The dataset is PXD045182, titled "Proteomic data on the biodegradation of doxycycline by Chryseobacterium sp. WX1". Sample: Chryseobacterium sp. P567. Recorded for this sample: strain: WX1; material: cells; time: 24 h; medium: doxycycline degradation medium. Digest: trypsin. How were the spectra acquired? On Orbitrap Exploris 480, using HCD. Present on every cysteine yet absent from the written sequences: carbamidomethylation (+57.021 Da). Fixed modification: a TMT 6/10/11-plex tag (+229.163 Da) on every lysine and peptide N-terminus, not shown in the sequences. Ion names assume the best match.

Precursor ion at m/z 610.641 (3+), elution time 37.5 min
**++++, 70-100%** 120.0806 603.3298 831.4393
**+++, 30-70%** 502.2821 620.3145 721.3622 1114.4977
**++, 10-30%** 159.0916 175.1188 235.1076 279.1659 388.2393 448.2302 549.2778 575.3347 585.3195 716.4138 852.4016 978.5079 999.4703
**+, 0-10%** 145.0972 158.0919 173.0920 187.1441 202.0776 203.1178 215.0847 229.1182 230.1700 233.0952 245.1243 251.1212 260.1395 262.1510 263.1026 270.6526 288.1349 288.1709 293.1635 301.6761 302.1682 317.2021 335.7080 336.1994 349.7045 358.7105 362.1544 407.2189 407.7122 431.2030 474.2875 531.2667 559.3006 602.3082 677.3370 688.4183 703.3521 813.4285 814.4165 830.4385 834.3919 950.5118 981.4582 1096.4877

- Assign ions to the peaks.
  y1 (175.1188); y2 (262.1510); y3 (448.2302); y4 (549.2778); y5 (620.3145); y6 (721.3622); y7 (852.4016); y8 (999.4703); y9 (1114.4977); b1 (317.2021); b2 (388.2393); b3 (502.2821); b4 (603.3298); b5 (716.4138); b6 (831.4393); b7 (978.5079); y1-NH3 (158.0919); y2-NH3 (245.1243); y3-NH3 (431.2030); y4-H2O (531.2667); y5-H2O (602.3082); y6-H2O (703.3521); y7-H2O (834.3919); y8-H2O (981.4582); y9-H2O (1096.4877); b4-H2O (585.3195); b6-H2O (813.4285); b6-NH3 (814.4165); a3 (474.2875); a4 (575.3347); a5 (688.4183); a7 (950.5118); internal-TA-CO (145.0972); internal-TA (173.0920); internal-MT-H2O (215.0847); internal-ID (229.1182); internal-MT (233.0952); internal-DF-CO (235.1076); internal-TW-CO (260.1395); internal-DF (263.1026); internal-TW (288.1349); imm(F) (120.0806); imm(W) (159.0916); intact tag (230.1700)

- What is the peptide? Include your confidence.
  1) SANTIDFMTATWSR (prob. 0.99)